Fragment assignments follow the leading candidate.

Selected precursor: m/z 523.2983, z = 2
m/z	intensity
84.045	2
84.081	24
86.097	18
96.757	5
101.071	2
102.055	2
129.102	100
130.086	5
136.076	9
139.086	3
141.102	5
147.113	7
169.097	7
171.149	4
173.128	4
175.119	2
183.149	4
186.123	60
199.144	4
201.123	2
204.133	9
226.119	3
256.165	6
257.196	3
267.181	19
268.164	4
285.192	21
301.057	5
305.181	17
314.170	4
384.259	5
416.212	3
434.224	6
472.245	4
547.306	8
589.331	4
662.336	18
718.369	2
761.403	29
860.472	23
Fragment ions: 147.11 -> y1 +K | 204.13 -> y2 +G | 305.18 -> y3 +T | 434.22 -> y4 +E | 547.31 -> y5 +I | 662.34 -> y6 +D | 761.40 -> y7 +V | 860.47 -> y8 +V | 186.12 -> b2 +GK | 285.19 -> b3 +V | 384.26 -> b4 +V | 129.10 -> y1-H2O | 130.09 -> y1-NH3 | 416.21 -> y4-H2O | 169.10 -> b2-NH3 | 267.18 -> b3-H2O | 268.16 -> b3-NH3 | 257.20 -> a3 | 171.15 -> int VV-CO | 199.14 -> int VV | 314.17 -> int VVD | 84.05 -> immonium E-H2O | 84.08 -> immonium K-NH3 | 86.10 -> immonium L/I | 102.06 -> immonium E
Putative IDs:
* GKVVDIETGK - almost certain
PTMs: none; Calculated monoisotopic mass: 1044.5815 Da; Mass error: +0.5 ppm; Share of listed intensity explained: 87%; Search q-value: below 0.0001; Precursor neutral mass: 1044.582 Da; Order not shown by the fragments: G1-K2

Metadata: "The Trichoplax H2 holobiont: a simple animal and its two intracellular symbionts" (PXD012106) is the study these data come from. The material is from Trichoplax sp. H2. Conditions of this sample: material: whole animals. The sample was digested using trypsin. Instrument used: Q Exactive. Fragmentation used: HCD.